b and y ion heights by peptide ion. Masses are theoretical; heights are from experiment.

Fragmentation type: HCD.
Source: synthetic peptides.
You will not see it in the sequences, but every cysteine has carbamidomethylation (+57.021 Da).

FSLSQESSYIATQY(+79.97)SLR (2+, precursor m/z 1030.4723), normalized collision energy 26
1497.662:20 <y12>;
1368.620:51 <y11>;
1281.588:34 <y10>;
1213.573:4 <b11>;
1194.555:36 <y9>;
1142.536:8 <b10>;
1031.492:57 <y8>;
1029.452:8 <b9>;
956.938:7 <y16^2>;
918.408:100 <y7>;
866.389:6 <b8>;
856.880:7 <y14^2>;
847.371:58 <y6>;
813.364:5 <y13^2>;
779.357:3 <b7>;
746.323:17 <y5>;
692.325:12 <b6>;
618.265:19 <y4>;
435.224:4 <b4>;
375.235:11 <y3>;
235.108:4 <b2>;
175.119:9 <y1>

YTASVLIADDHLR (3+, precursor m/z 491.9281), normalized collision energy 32
1138.621:4 <y10>;
1051.589:4 <y9>;
952.521:37 <y8>;
839.437:66 <y7>;
726.353:100 <y6>;
655.857:1 <y12^2>;
655.316:29 <y5>;
605.333:3 <y11^2>;
569.814:4 <y10^2>;
540.289:24 <y4>;
526.298:4 <y9^2>;
522.256:2 <b5>;
476.764:13 <y8^2>;
425.262:30 <y3>;
420.222:13 <y7^2>;
363.680:10 <y6^2>;
328.162:3 <y5^2>;
288.203:5 <y2>;
270.648:3 <y4^2>;
265.118:17 <b2>;
213.135:1 <y3^2>;
175.119:10 <y1>

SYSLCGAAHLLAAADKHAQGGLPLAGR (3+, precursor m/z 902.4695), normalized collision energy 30
1501.710:20 <b15>;
1228.153:25 <y25^2>;
1204.691:25 <y12>;
1173.572:25 <b11>;
1128.095:50 <y23^2>;
1076.596:35 <y11>;
1060.488:30 <b10>;
1048.080:55 <y22^2>;
984.050:30 <y20^2>;
948.532:35 <y19^2>;
947.404:10 <b9>;
939.537:100 <y10>;
919.454:25 <b18^2>;
880.002:30 <y18^2>;
868.500:65 <y9>;
823.460:30 <y17^2>;
766.918:25 <y16^2>;
740.441:35 <y8>;
731.400:10 <y15^2>;
683.420:10 <y7>;
602.849:55 <y12^2>;
538.802:65 <y11^2>;
513.314:35 <y5>;
416.262:10 <y4>;
338.135:40 <b3>;
303.178:10 <y3>;
251.103:30 <b2>;
175.119:40 <y1>

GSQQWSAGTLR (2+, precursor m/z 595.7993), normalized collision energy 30
1046.538:3 <y9>;
918.479:51 <y8>;
790.421:94 <y7>;
745.326:2 <b7>;
674.289:2 <b6>;
604.341:100 <y6>;
587.257:6 <b5>;
523.773:1 <y9^2>;
517.309:31 <y5>;
459.743:2 <y8^2>;
446.272:30 <y4>;
401.178:12 <b4>;
389.251:5 <y3>;
288.203:5 <y2>;
273.119:8 <b3>;
175.119:13 <y1>;
145.061:7 <b2>

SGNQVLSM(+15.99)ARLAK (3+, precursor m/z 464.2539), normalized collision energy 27
1004.592:4 <y9>;
905.524:11 <y8>;
792.440:17 <y7>;
705.408:3 <y6>;
652.361:17 <y12^2>;
623.850:25 <y11^2>;
599.315:3 <b6>;
566.829:31 <y10^2>;
502.800:67 <y9^2>;
486.231:5 <b5>;
453.266:100 <y8^2>;
396.723:31 <y7^2>;
387.162:11 <b4>;
353.207:4 <y6^2>;
279.690:1 <y5^2>;
259.104:11 <b3>;
218.150:2 <y2>;
147.113:16 <y1>;
145.061:20 <b2>

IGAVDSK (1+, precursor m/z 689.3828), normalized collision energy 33
576.299:39 <y6>;
543.277:6 <b6>;
519.277:23 <y5>;
456.245:30 <b5>;
448.240:35 <y4>;
349.172:100 <y3>;
341.218:12 <b4>;
242.150:84 <b3>;
234.145:83 <y2>;
171.113:39 <b2>;
147.113:15 <y1>

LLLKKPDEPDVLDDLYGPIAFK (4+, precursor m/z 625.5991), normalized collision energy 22
1138.578:1 <y10>;
1023.551:2 <y9>;
963.017:4 <b17^2>;
934.506:4 <b16^2>;
908.524:1 <y8>;
852.975:59 <b15^2>;
796.432:100 <b14^2>;
795.440:41 <y7>;
738.919:8 <b13^2>;
681.406:7 <b12^2>;
642.347:2 <b17^3>;
632.377:39 <y6>;
624.864:19 <b11^2>;
575.355:14 <y5>;
568.985:2 <b15^3>;
531.291:3 <b14^3>;
512.279:1 <y9^2>;
492.948:1 <b13^3>;
454.766:2 <y8^2>;
454.606:2 <b12^3>;
398.224:15 <y7^2>;
365.218:2 <y3>;
340.259:1 <b3>;
316.692:5 <y6^2>;
294.181:2 <y2>;
288.181:5 <y5^2>;
227.175:3 <b2>;
147.113:1 <y1>

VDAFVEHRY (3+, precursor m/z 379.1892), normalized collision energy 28
850.421:25 <y6>;
703.352:83 <y5>;
604.284:100 <y4>;
518.746:77 <y8^2>;
475.241:81 <y3>;
461.233:52 <y7^2>;
433.208:8 <b4>;
425.714:94 <y6^2>;
352.180:47 <y5^2>;
338.182:19 <y2>;
302.646:7 <y4^2>;
286.140:5 <b3>;
238.124:7 <y3^2>;
215.103:28 <b2>;
182.081:2 <y1>

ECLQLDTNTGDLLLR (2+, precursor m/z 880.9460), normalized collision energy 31
1471.812:15 <y13>;
1358.727:29 <y12>;
1230.669:79 <y11>;
1117.585:100 <y10>;
1002.558:50 <y9>;
901.510:25 <y8>;
787.467:19 <y7>;
759.334:2 <b6>;
736.409:2 <y13^2>;
686.420:17 <y6>;
679.867:2 <y12^2>;
644.307:8 <b5>;
629.398:4 <y5>;
531.223:14 <b4>;
514.371:18 <y4>;
403.165:17 <b3>;
401.287:10 <y3>;
290.081:45 <b2>;
288.203:12 <y2>;
175.119:12 <y1>

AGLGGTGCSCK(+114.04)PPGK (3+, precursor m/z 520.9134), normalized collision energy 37
1104.492:4 <y9>;
1047.471:3 <y8>;
887.440:15 <y7>;
800.408:6 <y6>;
660.295:1 <y12^2>;
640.378:10 <y5>;
631.784:1 <y11^2>;
603.274:2 <y10^2>;
552.750:2 <y9^2>;
524.239:2 <y8^2>;
398.240:100 <y4>;
301.187:28 <y3>;
299.171:1 <b4>;
242.150:2 <b3>;
204.134:8 <y2>;
147.113:6 <y1>;
129.066:4 <b2>

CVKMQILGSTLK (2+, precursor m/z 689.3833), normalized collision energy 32
1231.654:2 <b11>;
1217.729:2 <y11>;
1118.660:78 <y10>;
1017.522:5 <b9>;
990.565:100 <y9>;
930.490:7 <b8>;
873.469:11 <b7>;
859.525:54 <y8>;
760.384:26 <b6>;
731.466:39 <y7>;
647.300:19 <b5>;
618.382:55 <y6>;
616.331:1 <b11^2>;
609.368:11 <y11^2>;
559.834:85 <y10^2>;
519.242:29 <b4>;
509.265:3 <b9^2>;
505.298:59 <y5>;
495.786:1 <y9^2>;
465.749:7 <b8^2>;
448.277:13 <y4>;
437.238:7 <b7^2>;
430.266:1 <y8^2>;
388.201:21 <b3>;
380.696:5 <b6^2>;
361.245:16 <y3>;
260.197:31 <y2>;
260.106:81 <b2>;
147.113:53 <y1>

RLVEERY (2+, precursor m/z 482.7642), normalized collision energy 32
808.420:41 <y6>;
695.336:42 <y5>;
627.346:60 <b5>;
596.267:16 <y4>;
498.303:100 <b4>;
467.225:61 <y3>;
392.227:31 <b6^2>;
369.261:28 <b3>;
338.182:28 <y2>;
182.081:19 <y1>

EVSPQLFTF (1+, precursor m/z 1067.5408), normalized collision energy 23
902.462:42 <b8>;
839.430:39 <y7>;
801.414:84 <b7>;
752.398:100 <y6>;
655.345:2 <y5>;
654.346:53 <b6>;
541.262:13 <b5>;
527.286:2 <y4>;
267.134:1 <y2>

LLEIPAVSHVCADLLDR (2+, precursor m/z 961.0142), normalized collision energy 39
1452.726:70 <y13>;
1355.674:8 <y12>;
1284.636:8 <y11>;
1185.568:31 <y10>;
1098.536:16 <y9>;
961.477:31 <y8>;
862.409:29 <y7>;
726.867:13 <y13^2>;
702.378:7 <y6>;
678.340:1 <y12^2>;
642.822:2 <y11^2>;
631.341:6 <y5>;
593.288:6 <y10^2>;
549.772:6 <y9^2>;
516.314:45 <y4>;
403.230:3 <y3>;
356.218:48 <b3>;
227.175:100 <b2>;
175.119:33 <y1>